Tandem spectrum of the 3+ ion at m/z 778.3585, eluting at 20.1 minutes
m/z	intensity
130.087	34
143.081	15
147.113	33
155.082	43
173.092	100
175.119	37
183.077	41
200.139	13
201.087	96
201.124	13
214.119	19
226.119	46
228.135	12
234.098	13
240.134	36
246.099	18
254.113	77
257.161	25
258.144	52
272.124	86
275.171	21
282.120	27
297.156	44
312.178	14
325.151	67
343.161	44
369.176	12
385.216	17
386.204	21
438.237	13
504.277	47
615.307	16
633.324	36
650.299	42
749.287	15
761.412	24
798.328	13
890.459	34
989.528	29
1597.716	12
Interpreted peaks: {"147.113": "y1", "275.171": "y2", "504.277": "y4", "633.324": "y5", "761.412": "y6", "890.459": "y7", "989.528": "y8", "201.087": "b2", "272.124": "b3", "343.161": "b4", "130.087": "y1-NH3", "257.161": "y2-H2O", "258.144": "y2-NH3", "385.216": "y3-H2O", "386.204": "y3-NH3", "615.307": "y5-H2O", "183.077": "b2-H2O", "254.113": "b3-H2O", "325.151": "b4-H2O", "438.237": "b5-H2O", "173.092": "a2", "143.081": "AA internal", "214.119": "AAA internal", "282.120": "GSH internal"}
Possible peptides:
1. EAAALGSHGSC(cam)SSEVEKETQQK, almost certain
From protein: V-type proton ATPase subunit G (ATP6V1G1, A0A3Q2IGG6)
Protein positions: 70-91
Species: Equus caballus
Precursor neutral mass: 2332.054 Da
Order taken from the database: E1-A2, L5-E14, T19-Q20

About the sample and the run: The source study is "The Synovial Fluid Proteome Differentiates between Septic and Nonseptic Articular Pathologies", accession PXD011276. Organism: Equus caballus. Sample conditions: material: synovial fluid; health: healthy; collection: post mortem, abattoir; extract: ProteoMiner low-abundance protein enrichment, on-bead tryptic digest. Enzymatic digestion was performed using trypsin. Mass spectrometer used: Q Exactive.